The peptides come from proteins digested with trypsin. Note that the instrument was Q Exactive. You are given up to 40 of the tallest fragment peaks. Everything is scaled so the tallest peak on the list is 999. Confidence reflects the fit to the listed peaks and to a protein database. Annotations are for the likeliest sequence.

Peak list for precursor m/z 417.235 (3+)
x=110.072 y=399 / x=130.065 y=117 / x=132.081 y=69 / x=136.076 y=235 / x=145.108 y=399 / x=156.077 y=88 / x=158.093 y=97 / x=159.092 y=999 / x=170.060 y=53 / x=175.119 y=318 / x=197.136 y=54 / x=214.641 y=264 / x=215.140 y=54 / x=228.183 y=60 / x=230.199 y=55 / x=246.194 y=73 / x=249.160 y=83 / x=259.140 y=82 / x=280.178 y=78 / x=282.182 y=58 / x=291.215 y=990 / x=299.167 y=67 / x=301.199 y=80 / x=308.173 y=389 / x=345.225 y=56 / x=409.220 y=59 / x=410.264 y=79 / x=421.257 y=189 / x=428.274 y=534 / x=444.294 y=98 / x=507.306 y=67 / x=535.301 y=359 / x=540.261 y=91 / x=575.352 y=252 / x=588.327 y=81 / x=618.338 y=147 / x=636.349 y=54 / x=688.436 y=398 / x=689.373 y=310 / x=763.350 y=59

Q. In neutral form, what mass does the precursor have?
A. 1248.683 Da [(m/z − 1.00728) × 3].

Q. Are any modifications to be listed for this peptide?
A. Yes, record an iTRAQ 4-plex tag on the N-terminus and an iTRAQ 4-plex tag on K7.

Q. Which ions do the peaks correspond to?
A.
imm. H: 110.072
imm. Y: 136.076
tag ion: 145.108
imm. W: 159.092
y2(2+): 214.641
y2(2+)+i: 215.140
a1: 280.178
y1: 291.215
y3-NH3(2+): 299.167
b1: 308.173
y2-H2O: 410.264
b2: 421.257
y2: 428.274
a3: 507.306
b3: 535.301
b4-H2O: 618.338
b4: 636.349

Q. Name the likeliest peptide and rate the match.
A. (+144.10)-YINTWHK(+144.10)
How sure: 99%

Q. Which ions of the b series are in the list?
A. b1, b2, b3 and b4.

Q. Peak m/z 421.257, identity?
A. Identity of m/z 421.257: b2 - the first 2 residues (YI), charge 1+.